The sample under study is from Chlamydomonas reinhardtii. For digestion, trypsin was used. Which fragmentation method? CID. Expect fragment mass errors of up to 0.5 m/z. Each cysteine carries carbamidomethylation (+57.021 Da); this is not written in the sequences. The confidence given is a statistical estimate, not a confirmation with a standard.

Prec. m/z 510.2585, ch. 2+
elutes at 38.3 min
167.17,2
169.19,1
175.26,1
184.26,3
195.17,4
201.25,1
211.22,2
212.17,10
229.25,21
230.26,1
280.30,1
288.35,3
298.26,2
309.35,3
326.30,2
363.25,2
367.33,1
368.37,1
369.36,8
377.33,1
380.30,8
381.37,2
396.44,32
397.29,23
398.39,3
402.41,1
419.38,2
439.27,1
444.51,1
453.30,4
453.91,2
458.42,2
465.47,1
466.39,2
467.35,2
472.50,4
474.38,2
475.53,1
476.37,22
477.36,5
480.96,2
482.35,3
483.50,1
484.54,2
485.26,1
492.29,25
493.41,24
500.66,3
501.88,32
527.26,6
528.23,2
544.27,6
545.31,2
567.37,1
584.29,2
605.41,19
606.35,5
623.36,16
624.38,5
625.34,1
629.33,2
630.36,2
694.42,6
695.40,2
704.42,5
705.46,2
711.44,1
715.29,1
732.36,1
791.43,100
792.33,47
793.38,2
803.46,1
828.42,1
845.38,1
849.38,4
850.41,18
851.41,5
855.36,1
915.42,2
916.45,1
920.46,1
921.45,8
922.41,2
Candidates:
  NNPAFGMLR [99%]
Modifications: none
Matched intensity: 58%
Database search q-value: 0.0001
Protein: Ubiquitin receptor RAD23 (CHLRE_08g366400v5, A0A2K3DGX6)
Order not fixed by the main ion series: L8-R9
Assigned peaks:
b2-NH3: 212.17
b2: 229.25
y2: 288.35
a3: 298.26
b4-NH3: 380.30
b4-NH3 isotope: 381.37
y7++: 396.44
y3: 419.38
y8++: 453.30
y4: 476.37
y4 isotope: 477.36
b5-NH3: 527.26
b5-NH3 isotope: 528.23
b5: 544.27
b5 isotope: 545.31
y5-H2O: 605.41
y5: 623.36
y5 isotope: 624.38
y6: 694.42
y6 isotope: 695.40
a7: 704.42
y7: 791.43
y7 isotope: 792.33